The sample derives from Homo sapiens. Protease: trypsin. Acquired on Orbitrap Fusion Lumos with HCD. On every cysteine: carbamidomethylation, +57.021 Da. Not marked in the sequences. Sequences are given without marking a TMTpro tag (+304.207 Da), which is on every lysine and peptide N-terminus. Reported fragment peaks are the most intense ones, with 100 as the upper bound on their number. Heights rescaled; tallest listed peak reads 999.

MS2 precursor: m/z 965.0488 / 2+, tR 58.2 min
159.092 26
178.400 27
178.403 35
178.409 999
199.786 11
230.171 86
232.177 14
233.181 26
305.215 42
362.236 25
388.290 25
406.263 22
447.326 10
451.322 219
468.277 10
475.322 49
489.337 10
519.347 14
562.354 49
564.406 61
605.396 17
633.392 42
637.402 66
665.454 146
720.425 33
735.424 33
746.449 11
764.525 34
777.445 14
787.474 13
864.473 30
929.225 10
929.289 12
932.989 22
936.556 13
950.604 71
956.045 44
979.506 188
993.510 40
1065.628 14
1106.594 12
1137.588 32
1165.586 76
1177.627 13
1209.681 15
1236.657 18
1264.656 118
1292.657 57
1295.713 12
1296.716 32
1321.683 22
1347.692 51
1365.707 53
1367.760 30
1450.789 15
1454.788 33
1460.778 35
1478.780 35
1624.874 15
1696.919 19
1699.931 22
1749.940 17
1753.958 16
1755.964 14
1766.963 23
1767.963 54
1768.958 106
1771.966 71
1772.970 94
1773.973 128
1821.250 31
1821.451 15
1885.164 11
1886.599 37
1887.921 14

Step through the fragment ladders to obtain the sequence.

The precursor's neutral mass is 1928.083 Da, given m/z 965.0488 and charge 2+.

Stepping through the y ions from the C-terminus, beginning from water plus a proton (19.018):
y1 451.322: +432.304 = K(+304.21)
y2 564.406: +113.084 = L/I
y3 665.454: +101.048 = T
y4 764.525: +99.071 = V
y5 950.604: +186.079 = W
y6 1065.628: +115.024 = D
y8 1209.681: +144.053 = perhaps G + S (order unknown)
y9 1296.716: +87.035 = S
y10 1367.760: +71.044 = A
y11 1454.788: +87.028 = S
Intact peptide (MH+) less the final y ion: 474.30 = perhaps A + V, or G + L/I, after taking off the terminal +304.21 (order unknown)

b-ion series, N-terminus onward, starting at 1.007 (a proton):
b1 362.236: +361.229 = G with the terminal +304.21
b2 475.322: +113.086 = L/I
b3 562.354: +87.032 = S
b4 633.392: +71.038 = A
b5 720.425: +87.033 = S
b6 777.445: +57.020 = G
b7 864.473: +87.028 = S
b8 979.506: +115.033 = D
b9 1165.586: +186.080 = W
b10 1264.656: +99.070 = V
b11 1365.707: +101.051 = T
b12 1478.780: +113.073 = L/I
The gap from the last b ion to the whole peptide (MH+, less water) is 432.30, which corresponds to K(+304.21)

Match = GLSASGSDWVTIK, mass (calc.) = 1928.086 Da. Telling L from I takes more than these masses.

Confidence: high
Ions assigned:
- 159.092: Imm-W
- 305.215: tag ion
- 362.236: b1+
- 447.326: a2+
- 451.322: y1+
- 475.322: b2+
- 562.354: b3+
- 564.406: y2+
- 605.396: a4+
- 633.392: b4+
- 665.454: y3+
- 720.425: b5+
- 764.525: y4+
- 777.445: b6+
- 864.473: b7+
- 950.604: y5+
- 956.045: prec-H2O++
- 979.506: b8+
- 1065.628: y6+
- 1137.588: a9+
- 1165.586: b9+
- 1209.681: y8+
- 1236.657: a10+
- 1264.656: b10+
- 1296.716: y9+
- 1347.692: b11-H2O+
- 1365.707: b11+
- 1367.760: y10+
- 1450.789: a12+
- 1454.788: y11+
- 1460.778: b12-H2O+
- 1478.780: b12+